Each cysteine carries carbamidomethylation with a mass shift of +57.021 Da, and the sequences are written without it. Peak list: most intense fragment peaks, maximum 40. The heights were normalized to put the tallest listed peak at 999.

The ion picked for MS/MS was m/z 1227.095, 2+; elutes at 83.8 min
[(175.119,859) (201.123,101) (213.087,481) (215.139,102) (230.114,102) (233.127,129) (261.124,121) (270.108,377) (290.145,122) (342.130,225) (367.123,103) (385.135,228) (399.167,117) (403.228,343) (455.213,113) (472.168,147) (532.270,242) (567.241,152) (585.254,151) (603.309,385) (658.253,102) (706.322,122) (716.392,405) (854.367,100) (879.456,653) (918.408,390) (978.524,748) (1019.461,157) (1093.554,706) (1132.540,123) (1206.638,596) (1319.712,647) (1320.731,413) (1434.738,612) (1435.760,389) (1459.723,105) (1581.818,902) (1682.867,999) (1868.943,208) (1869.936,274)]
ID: LSDGPDWTFDLLDVYLAEIDR, firm, 99%
Calculated mass: 2452.1798 Da
Matched intensity: 79%
Cleavages seen: 16 of 20
From protein: Uncharacterized protein YcgB (ycgB, P29013)
Residues: 14-34
Species: Escherichia coli
Matched peaks: 175.119 (y1), 201.123 (b2), 213.087 (internal PD), 270.108 (internal DGP), 290.145 (y2), 385.135 (internal DGPD), 399.167 (internal PDW), 403.228 (y3), 532.270 (y4), 567.241 (b6-H2O), 585.254 (b6), 603.309 (y5), 716.392 (y6), 854.367 (b8-H2O), 879.456 (y7), 978.524 (y8), 1093.554 (y9), 1206.638 (y10), 1319.712 (y11), 1434.738 (y12), 1581.818 (y13), 1682.867 (y14), 1868.943 (y15), 1869.936 (y15 M+1)

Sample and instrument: The sample was prepared from Escherichia coli. Proteins were proteolysed with trypsin. Acquired on Q Exactive with HCD.